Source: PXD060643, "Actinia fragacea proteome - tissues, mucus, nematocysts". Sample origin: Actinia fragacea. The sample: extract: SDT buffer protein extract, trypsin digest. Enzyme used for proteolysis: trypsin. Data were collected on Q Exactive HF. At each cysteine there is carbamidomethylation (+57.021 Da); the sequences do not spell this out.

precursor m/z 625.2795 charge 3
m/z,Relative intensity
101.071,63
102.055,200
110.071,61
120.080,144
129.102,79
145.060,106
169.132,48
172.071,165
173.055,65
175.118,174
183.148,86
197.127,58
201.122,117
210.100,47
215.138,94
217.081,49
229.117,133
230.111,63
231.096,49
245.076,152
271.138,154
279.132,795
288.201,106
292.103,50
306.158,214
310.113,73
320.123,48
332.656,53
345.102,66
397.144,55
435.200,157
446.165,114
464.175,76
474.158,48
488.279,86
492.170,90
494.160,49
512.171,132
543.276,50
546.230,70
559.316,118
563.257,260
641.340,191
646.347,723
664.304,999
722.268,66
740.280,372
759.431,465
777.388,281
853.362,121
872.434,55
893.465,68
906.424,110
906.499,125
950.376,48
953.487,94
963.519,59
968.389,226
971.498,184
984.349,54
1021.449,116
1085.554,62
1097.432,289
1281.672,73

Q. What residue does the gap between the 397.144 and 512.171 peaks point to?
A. The gap equals 115.027 and corresponds to aspartate (D), which has a residue mass of 115.027.

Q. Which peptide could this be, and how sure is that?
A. GDHSDIDLDEITQEMR, 99%

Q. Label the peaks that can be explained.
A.
  175.118 y1
  306.158 y2
  435.200 y3
  563.257 y4
  664.304 y5
  332.656 y5²⁺
  777.388 y6
  906.424 y7
  1021.449 y8
  173.055 b2
  310.113 b3
  397.144 b4
  512.171 b5
  740.280 b7
  853.362 b8
  968.389 b9
  1097.432 b10
  546.230 y4-NH3
  292.103 b3-H2O
  494.160 b5-H2O
  722.268 b7-H2O
  950.376 b9-H2O
  145.060 a2
  197.127 int IT-H2O
  201.122 int DI-CO
  215.138 int IT
  217.081 int DE-CO
  229.117 int DI
  230.111 int TQ
  245.076 int DE
  101.071 immonium Q
  102.055 immonium E
  110.071 immonium H

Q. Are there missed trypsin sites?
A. None present.